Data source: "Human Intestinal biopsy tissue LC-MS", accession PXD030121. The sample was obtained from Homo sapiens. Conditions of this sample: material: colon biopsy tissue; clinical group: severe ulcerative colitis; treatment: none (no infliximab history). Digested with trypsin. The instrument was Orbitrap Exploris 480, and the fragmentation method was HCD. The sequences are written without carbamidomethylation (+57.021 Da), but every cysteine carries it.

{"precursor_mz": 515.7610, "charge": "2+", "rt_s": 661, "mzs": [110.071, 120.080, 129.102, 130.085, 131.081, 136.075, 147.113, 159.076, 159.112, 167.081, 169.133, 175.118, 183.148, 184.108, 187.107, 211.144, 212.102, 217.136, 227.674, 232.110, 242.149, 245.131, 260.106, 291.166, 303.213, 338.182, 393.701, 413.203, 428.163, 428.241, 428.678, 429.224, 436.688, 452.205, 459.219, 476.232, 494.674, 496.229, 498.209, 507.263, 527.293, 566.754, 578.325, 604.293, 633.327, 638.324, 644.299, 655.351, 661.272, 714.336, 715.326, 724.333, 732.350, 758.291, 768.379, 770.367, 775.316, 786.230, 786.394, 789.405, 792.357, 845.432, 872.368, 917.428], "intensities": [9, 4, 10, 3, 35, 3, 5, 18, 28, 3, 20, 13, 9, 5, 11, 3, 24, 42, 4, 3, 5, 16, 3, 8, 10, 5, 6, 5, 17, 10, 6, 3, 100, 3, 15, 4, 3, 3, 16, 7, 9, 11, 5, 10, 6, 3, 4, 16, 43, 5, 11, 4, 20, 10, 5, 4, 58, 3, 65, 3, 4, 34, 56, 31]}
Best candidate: IMMQVHGSK (99%)
Modifications: none
Precursor mass error: -2.4 ppm
Share of listed intensity explained: 27%
Protein match: Mitochondrial adenyl nucleotide antiporter SLC25A24 (SLC25A24, Q6NUK1)
Protein positions: 220-228
Measured neutral mass: 1029.507 Da
Residues whose order the peaks leave open: V5-H6, G7-S8
Explained peaks: y7+ = 786.394; a2+ = 217.136; y8+ = 917.428; y6+ = 655.351; b2+ = 245.131; y8++ = 459.219; y1-H2O+ = 129.102; immonium H = 110.071; y5+ = 527.293; y3+ = 291.166; y7++ = 393.701; y1+ = 147.113; y7-H2O+ = 768.379; y1-NH3+ = 130.085; internal MQVH = 496.229; y6-NH3+ = 638.324